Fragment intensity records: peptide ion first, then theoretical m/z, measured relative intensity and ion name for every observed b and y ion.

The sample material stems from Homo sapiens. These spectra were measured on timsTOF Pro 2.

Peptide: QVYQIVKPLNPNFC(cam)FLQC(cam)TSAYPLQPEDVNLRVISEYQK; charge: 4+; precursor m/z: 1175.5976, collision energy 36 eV
1176.087|999 b19^2;
845.444|923 y14^2;
1175.108|896 y20^2;
924.977|813 b15^2;
1131.592|661 y19^2;
1014.542|627 y17^2;
1305.647|558 y22^2;
632.340|510 b5;
981.519|496 b16^2;
1096.073|338 y18^2

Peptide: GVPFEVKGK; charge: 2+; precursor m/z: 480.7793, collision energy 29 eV
707.409|999 y6;
431.298|790 y4;
332.229|411 y3;
814.446|400 b8;
560.340|351 y5;
804.461|259 y7;
757.424|142 b7

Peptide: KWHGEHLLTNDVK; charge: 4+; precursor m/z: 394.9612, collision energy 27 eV
361.208|999 y3;
444.727|982 b7^2;
501.269|841 b8^2;
689.383|841 y6;
775.363|774 b6;
475.251|208 y4;
1001.532|183 b8

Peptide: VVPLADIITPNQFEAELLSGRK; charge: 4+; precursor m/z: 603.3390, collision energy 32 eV
501.783|999 y9^2;
744.894|615 y13^2;
447.267|601 y4;
795.418|601 y14^2;
1002.558|492 y9;
802.478|362 y7;
873.515|319 y8;
595.345|239 b6;
922.561|239 b9;
673.436|195 y6

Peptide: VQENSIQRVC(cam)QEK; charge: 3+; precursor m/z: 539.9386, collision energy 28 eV
695.841|999 y11^2;
631.320|465 y10^2;
474.240|427 y7^2;
410.211|386 y6^2;
574.298|314 y9^2;
530.782|276 y8^2;
564.245|267 y4;
357.177|259 b3;
955.496|186 b8;
759.870|157 y12^2;
478.251|73 b8^2

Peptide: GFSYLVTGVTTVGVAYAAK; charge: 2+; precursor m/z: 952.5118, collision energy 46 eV
1237.679|999 y13;
523.287|811 y5;
825.414|794 b8;
768.393|785 b7;
679.377|700 y7;
452.250|692 y4;
568.277|615 b5;
924.483|598 b9;
778.446|572 y8;
667.345|504 b6;
879.493|495 y9;
980.541|487 y10;
1136.631|452 y12;
1079.609|418 y11;
1336.747|307 y14;
622.356|171 y6

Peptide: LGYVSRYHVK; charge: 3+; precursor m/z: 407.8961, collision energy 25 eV
554.799|999 y9^2;
526.288|456 y8^2;
789.437|351 y6;
395.222|346 y6^2;
444.756|198 y7^2;
888.505|179 y7;
246.181|141 y2;
976.500|122 b8;
546.303|106 y4;
702.405|71 y5

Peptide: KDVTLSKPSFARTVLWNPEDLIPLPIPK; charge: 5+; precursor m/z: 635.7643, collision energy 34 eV
766.430|999 y13^2;
822.972|953 y14^2;
644.361|899 b6;
972.539|899 b17^2;
765.936|883 b14^2;
454.302|829 y4;
665.878|829 b12^2;
552.308|790 b10^2;
915.517|775 b16^2;
664.439|697 y6;
1143.100|643 b20^2;
956.541|589 b9;
567.386|581 y5;
1199.642|511 b21^2;
244.166|503 y2;
772.456|488 b7;
1005.634|410 y9;
822.478|372 b15^2;
716.401|349 b13^2;
890.607|325 y8;
1416.805|70 y25^2

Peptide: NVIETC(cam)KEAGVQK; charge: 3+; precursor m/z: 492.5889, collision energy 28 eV
487.734|999 b8^2;
631.824|872 y11^2;
631.341|630 y6;
502.298|581 y5;
431.261|533 y4;
919.467|527 y8;
575.282|478 y10^2;
510.761|400 y9^2;
759.436|345 y7;
1149.557|315 y10;
1020.514|254 y9

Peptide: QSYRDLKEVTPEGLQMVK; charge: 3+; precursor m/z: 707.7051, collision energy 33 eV
560.293|999 b9^2;
510.759|763 b8^2;
535.262|717 b4;
501.768|649 y9^2;
650.289|649 b5;
901.481|638 y8;
451.244|617 y8^2;
551.302|570 y10^2;
446.238|476 b7^2;
618.364|476 y5;
938.467|476 b16^2;
891.468|429 b7;
988.001|424 b17^2;
610.817|398 b10^2;
1220.627|392 b10;
675.386|371 y6;
1101.597|371 y10;
763.373|361 b6;
1230.640|267 y11;
1002.529|256 y9;
1119.579|194 b9

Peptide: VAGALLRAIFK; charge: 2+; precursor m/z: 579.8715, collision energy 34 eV
1059.667|999 y10;
294.181|939 y2;
228.134|754 b3;
860.572|730 y7;
299.171|706 b4;
988.630|634 y9;
747.488|622 y6;
752.478|592 b8;
478.302|479 y4;
865.562|479 b9;
1012.630|473 b10;
634.404|449 y5;
407.265|401 y3;
931.609|275 y8

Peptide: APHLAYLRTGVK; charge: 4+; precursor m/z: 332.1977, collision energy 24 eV
560.352|999 y5;
418.753|883 y7^2;
673.436|807 y6;
490.277|712 b5;
454.272|575 y8^2;
303.203|561 y3;
836.499|561 y7;
907.536|410 y8;
404.250|335 y4;
1020.620|294 y9